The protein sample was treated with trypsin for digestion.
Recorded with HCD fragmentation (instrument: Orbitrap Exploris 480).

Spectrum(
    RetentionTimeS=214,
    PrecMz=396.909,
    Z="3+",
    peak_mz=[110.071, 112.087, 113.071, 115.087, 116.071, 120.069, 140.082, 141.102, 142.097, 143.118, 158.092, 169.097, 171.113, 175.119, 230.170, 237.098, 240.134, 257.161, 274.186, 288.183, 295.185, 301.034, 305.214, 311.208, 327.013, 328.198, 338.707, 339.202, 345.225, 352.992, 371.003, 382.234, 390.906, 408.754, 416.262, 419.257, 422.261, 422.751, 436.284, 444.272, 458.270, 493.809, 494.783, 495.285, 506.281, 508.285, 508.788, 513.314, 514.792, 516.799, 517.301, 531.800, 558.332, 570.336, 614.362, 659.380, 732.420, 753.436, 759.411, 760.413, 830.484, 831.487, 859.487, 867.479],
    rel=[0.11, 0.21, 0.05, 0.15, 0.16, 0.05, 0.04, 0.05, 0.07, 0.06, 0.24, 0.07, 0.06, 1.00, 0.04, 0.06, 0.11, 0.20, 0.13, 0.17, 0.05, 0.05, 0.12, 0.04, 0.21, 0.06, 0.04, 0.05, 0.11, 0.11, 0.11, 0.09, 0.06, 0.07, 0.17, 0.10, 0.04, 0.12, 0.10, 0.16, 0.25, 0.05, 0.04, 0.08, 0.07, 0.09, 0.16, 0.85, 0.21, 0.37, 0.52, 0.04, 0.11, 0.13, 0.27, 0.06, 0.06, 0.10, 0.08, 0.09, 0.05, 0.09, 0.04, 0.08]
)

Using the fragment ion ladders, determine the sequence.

For the precursor at m/z 396.909 in charge state 3+, the neutral mass is 1187.705 Da.

y ladder, starting at 19.018 for water plus a proton, read from the C-terminus:
y1 175.119: +156.101 = R
y2 274.186: +99.067 = V
y3 345.225: +71.039 = A
y4 416.262: +71.037 = A
y5 513.314: +97.052 = P
y6 614.362: +101.048 = T
Step from the final y ion to the whole peptide (MH+): 574.35 = a gap, perhaps N + R, after taking off the terminal +304.21

That gives <gap 574.35>TPAAVR; these steps do not settle the rest.

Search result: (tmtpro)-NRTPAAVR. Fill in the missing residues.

574.35: (tmtpro)-NR, 574.351 by calculation
The whole peptide comes to 1187.706 Da, against 1187.705 measured.

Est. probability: 0.99
Identified fragments:
* 175.119 = y1
* 274.186 = y2
* 345.225 = y3
* 416.262 = y4
* 513.314 = y5
* 257.161 = y5(2+)
* 614.362 = y6
* 419.257 = b1
* 288.183 = b2(2+)
* 338.707 = b3(2+)
* 422.751 = b5(2+)
* 458.270 = b6(2+)
* 158.092 = y1-NH3
* 328.198 = y3-NH3
* 753.436 = y7-NH3
* 558.332 = b2-NH3
* 659.380 = b3-NH3
* 390.906 = p-H2O(3+)
* 141.102 = int PA-CO
* 143.118 = int AV-CO
* 169.097 = int PA
* 171.113 = int AV
* 240.134 = int PAA
* 339.202 = int PAAV
* 112.087 = immonium R-NH3
* 305.214 = tag ion